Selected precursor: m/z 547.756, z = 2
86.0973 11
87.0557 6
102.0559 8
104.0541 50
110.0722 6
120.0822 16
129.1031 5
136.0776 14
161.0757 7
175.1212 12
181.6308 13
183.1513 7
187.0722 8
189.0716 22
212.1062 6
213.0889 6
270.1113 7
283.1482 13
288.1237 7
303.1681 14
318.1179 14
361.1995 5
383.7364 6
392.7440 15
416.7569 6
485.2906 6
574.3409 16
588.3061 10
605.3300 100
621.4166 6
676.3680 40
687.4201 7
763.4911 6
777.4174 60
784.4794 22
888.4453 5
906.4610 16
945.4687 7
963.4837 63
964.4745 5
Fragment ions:
102.06 → imm. E
104.05 → imm. M
120.08 → imm. F
161.08 → a2
175.12 → y1
187.07 → int(GE)
189.07 → b2
270.11 → int(GET-H2O)
288.12 → int(GET)
303.17 → y4^2+
318.12 → b3
588.31 → y4-NH3
605.33 → y4
676.37 → y5
777.42 → y6
888.45 → y7-H2O
906.46 → y7
945.47 → y8-H2O
963.48 → y8
Plausible peptides:
1. MGETAPFWR | 99%
Chemical formula: C50H71N13O13S
Calculated mass: 1093.5015 Da
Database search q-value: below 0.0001

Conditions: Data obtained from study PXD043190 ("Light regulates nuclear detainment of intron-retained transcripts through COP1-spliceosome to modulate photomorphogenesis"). Sample organism: Arabidopsis thaliana. The protein sample was treated with trypsin for digestion. Acquisition details: instrument Orbitrap Fusion, fragmentation HCD.